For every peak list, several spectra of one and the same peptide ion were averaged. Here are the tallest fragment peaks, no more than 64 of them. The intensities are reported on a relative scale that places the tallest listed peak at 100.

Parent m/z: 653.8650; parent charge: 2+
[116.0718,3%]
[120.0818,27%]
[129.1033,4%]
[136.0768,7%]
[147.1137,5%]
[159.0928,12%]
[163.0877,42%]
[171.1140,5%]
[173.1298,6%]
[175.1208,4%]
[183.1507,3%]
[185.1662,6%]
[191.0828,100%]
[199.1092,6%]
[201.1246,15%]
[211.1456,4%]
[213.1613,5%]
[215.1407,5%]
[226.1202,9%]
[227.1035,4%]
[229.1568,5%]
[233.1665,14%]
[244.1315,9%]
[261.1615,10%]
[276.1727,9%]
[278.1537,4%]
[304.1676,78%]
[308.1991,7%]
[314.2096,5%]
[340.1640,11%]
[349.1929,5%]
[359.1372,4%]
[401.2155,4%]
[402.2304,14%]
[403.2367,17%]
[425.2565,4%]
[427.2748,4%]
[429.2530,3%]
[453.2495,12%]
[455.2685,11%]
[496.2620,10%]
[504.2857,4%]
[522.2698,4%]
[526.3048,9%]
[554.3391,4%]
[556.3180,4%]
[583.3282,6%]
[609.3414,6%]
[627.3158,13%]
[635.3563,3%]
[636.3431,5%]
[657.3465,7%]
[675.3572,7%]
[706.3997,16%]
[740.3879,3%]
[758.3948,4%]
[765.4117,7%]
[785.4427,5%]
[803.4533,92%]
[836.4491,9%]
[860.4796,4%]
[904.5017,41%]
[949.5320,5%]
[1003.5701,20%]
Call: (+43.01)-FIVTPPLFAMK (secure)
Modifications: carbamylation on the N-terminus | Molecular formula: C64H99N13O14S | Order not shown by the fragments: none
Ion assignments:
[116.0718,3%] (unknown)
[120.0818,27%] (imm. F)
[129.1033,4%] (y1-H2O)
[136.0768,7%] (unknown)
[147.1137,5%] (y1)
[159.0928,12%] (unknown)
[163.0877,42%] (a1)
[171.1140,5%] (TP-CO internal)
[173.1298,6%] (VT-CO internal)
[175.1208,4%] (unknown)
[183.1507,3%] (PL-CO internal)
[185.1662,6%] (IV-CO internal)
[191.0828,100%] (b1)
[199.1092,6%] (TP internal)
[201.1246,15%] (VT internal)
[211.1456,4%] (PL internal)
[213.1613,5%] (IV internal)
[215.1407,5%] (unknown)
[226.1202,9%] (unknown)
[227.1035,4%] (unknown)
[229.1568,5%] (unknown)
[233.1665,14%] (LF-CO internal)
[244.1315,9%] (unknown)
[261.1615,10%] (LF internal)
[276.1727,9%] (a2)
[278.1537,4%] (y2)
[304.1676,78%] (b2)
[308.1991,7%] (PPL internal)
[314.2096,5%] (IVT internal)
[340.1640,11%] (unknown)
[349.1929,5%] (y3)
[359.1372,4%] (unknown)
[401.2155,4%] (unknown)
[402.2304,14%] (y7 2+)
[403.2367,17%] (b3)
[425.2565,4%] (unknown)
[427.2748,4%] (unknown)
[429.2530,3%] (PLFA internal)
[453.2495,12%] (unknown)
[455.2685,11%] (PPLF internal)
[496.2620,10%] (y4)
[504.2857,4%] (b4)
[522.2698,4%] (unknown)
[526.3048,9%] (PPLFA internal)
[554.3391,4%] (unknown)
[556.3180,4%] (unknown)
[583.3282,6%] (b5-H2O)
[609.3414,6%] (y5)
[627.3158,13%] (unknown)
[635.3563,3%] (unknown)
[636.3431,5%] (unknown)
[657.3465,7%] (PPLFAM internal)
[675.3572,7%] (unknown)
[706.3997,16%] (y6)
[740.3879,3%] (unknown)
[758.3948,4%] (unknown)
[765.4117,7%] (unknown)
[785.4427,5%] (unknown)
[803.4533,92%] (y7)
[836.4491,9%] (unknown)
[860.4796,4%] (unknown)
[904.5017,41%] (y8)
[949.5320,5%] (unknown)
[1003.5701,20%] (y9)

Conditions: The origin of the sample is Escherichia coli. Fragmentation mode: HCD.